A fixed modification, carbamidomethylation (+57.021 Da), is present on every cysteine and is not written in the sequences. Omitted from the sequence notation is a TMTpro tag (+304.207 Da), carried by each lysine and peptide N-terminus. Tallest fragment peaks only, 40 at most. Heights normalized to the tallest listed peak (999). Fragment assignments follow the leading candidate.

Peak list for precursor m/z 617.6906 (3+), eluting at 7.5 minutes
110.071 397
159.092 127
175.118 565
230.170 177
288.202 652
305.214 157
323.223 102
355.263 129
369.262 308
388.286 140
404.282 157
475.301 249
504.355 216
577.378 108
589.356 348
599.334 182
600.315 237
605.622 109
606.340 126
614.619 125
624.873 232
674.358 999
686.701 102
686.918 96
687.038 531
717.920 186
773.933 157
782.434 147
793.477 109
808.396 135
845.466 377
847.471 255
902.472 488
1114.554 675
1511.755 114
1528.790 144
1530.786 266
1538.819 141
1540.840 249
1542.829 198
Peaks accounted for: 175.118 (y1 +R), 288.202 (y2 +L), 674.358 (y5 +AWE), 902.472 (y7 +ID), 1114.554 (y9 +PD), 369.262 (b1++ +K), 475.301 (b3++ +PD), 589.356 (b5++ +ID), 624.873 (b6++ +A), 717.920 (b7++ +W), 782.434 (b8++ +E), 159.092 (W immonium), 305.214 (intact tag)
Putative peptide: KPDIDAWELR 99%
Formula: C72[13C]14H137N17[15N]4O23 | Theoretical neutral mass: 1850.0547 Da | Explained intensity: 50% | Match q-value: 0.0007 | Protein match: Cytochrome c oxidase subunit 5A, mitochondrial (COX5A, P20674) | Observed mass: 1850.050 Da | Peptide ends: one end was not made by the enzyme | Stretches of unproven order: P2-D3, I4-D5

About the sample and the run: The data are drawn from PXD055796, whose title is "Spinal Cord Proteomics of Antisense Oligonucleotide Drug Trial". This sample is of Homo sapiens origin. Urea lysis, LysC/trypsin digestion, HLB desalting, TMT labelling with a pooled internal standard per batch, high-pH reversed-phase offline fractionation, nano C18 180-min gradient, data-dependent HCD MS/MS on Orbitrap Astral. Sample conditions: run type: fraction series; material: spinal cord tissue; extract: high-pH reversed-phase peptide fraction; fraction: 87. The protein sample was treated with trypsin for digestion. MS instrument: Orbitrap Astral | fragmentation: HCD.